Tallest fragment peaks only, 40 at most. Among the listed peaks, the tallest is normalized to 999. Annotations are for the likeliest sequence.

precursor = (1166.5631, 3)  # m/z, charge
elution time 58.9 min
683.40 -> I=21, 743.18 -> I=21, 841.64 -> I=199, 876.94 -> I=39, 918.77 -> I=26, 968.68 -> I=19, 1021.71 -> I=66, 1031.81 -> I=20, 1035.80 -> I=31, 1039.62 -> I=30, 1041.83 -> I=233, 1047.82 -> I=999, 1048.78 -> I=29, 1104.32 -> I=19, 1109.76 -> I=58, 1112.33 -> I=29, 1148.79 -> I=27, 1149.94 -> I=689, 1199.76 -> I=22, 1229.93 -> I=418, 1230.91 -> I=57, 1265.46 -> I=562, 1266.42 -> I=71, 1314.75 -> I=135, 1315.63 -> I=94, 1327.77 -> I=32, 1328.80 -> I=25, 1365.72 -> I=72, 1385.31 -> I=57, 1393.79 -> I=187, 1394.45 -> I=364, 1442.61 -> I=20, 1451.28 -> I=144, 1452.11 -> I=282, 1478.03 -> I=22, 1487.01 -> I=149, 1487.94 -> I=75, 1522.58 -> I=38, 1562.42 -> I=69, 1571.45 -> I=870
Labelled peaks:
1327.77 y12
841.64 y15^2+
876.94 y16^2+
1021.71 y18^2+
1149.94 y20^2+
1229.93 y21^2+
1265.46 y22^2+
1365.72 y24^2+
1394.45 y25^2+
1452.11 y26^2+
1487.01 y27^2+
1522.58 y28^2+
1571.45 y29^2+
1047.82 y29^3+
1039.62 b12
683.40 a8
1328.80 y12 isotope
Leading candidate: VAGEPAADGTVAC[+57.0215]PC[+57.0215]C[+57.0215]Q[+0.9840]APTRPQALSTNLQLSR 70%; alternatively VAGEPAADGTVAC[+57.0215]PC[+57.0215]C[+57.0215]QAPTRPQ[+0.9840]ALSTNLQLSR 10%; alternatively VAGEPAADGTVAC[+57.0215]PC[+57.0215]C[+57.0215]QAPTRPQALSTNLQLSR with an M+1 precursor 10%
Protein: Tripartite motif-containing protein 72 (Trim72, Q1XH17); Position in protein: 41-73; Species: Mus musculus; Precursor neutral mass: 3496.667 Da

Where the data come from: The sample was prepared from Mus musculus. Peptides were produced with trypsin as the protease. Tandem mass spectra were obtained on LTQ Orbitrap Elite by means of CID fragmentation. MS2 resolution: low (0.5 m/z tolerance).